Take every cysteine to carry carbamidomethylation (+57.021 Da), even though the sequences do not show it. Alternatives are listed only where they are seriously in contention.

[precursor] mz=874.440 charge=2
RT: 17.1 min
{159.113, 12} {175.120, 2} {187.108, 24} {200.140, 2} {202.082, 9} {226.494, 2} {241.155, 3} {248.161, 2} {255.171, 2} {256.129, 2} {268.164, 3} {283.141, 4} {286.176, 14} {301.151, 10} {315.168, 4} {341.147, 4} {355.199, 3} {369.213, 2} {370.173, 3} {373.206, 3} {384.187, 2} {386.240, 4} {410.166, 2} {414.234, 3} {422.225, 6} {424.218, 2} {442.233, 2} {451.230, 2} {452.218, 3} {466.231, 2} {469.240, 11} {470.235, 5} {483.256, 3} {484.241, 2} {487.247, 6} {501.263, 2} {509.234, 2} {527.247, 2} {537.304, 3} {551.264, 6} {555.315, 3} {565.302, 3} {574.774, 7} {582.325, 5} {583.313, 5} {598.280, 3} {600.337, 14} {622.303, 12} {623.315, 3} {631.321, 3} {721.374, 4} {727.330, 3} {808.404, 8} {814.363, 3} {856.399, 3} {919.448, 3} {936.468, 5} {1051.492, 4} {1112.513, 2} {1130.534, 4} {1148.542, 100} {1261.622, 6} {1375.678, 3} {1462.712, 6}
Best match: SVVSNIPDQSVAESSTK (0.99)
Share of listed intensity explained: 81%
Stretches of unproven order: S1-V2, T16-K17
Fragment assignments: {"a2": 159.113, "b2": 187.108, "int(SN)": 202.082, "y2": 248.161, "b3-H2O": 268.164, "int(VSN-H2O)": 283.141, "b3": 286.176, "int(VSN)": 301.151, "int(SNI)": 315.168, "int(PDQ)": 341.147, "b4-H2O": 355.199, "b4": 373.206, "int(VSNI)": 414.234, "y4": 422.225, "b5-H2O": 469.240, "b5": 487.247, "int(PDQSV)": 527.247, "y5": 551.264, "y11 2+": 574.774, "b6-H2O": 582.325, "b6-NH3": 583.313, "int(PDQSVA)": 598.280, "b6": 600.337, "y6": 622.303, "y12 2+": 631.321, "y7": 721.374, "y8": 808.404, "y9-NH3": 919.448, "y9": 936.468, "y10": 1051.492, "y11-H2O": 1130.534, "y11": 1148.542, "y12": 1261.622, "y13": 1375.678, "y14": 1462.712}

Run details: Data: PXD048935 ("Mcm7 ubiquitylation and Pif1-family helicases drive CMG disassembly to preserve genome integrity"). Sample: Saccharomyces cerevisiae. The study asks which proteins partner with the F-box protein Dia2 of the SCF-Dia2 ubiquitin ligase in budding yeast, and which partners depend on the Dia2 TPR domain. Protein A-tagged Dia2 or Dia2∆TPR was immunoprecipitated from S-phase cell extracts. Controls were TAP tag alone and TAP-tagged Sld5 of the CMG helicase. IgG bead immunoprecipitation from S-phase yeast extracts; SDS-PAGE on 4-12% Bis-Tris gels; each lane cut into 40 slices, trypsin digested (GeLC40); LC-MS/MS on Orbitrap Exploris 480; Scaffold analysis. Conditions of this sample: strain: W303 background; material: cell extract immunoprecipitate; time: mid S-phase; extract: IgG immunoprecipitation, gel lane cut into 40 slices. Protease for the digest: trypsin. Spectra were acquired on Orbitrap Exploris 480.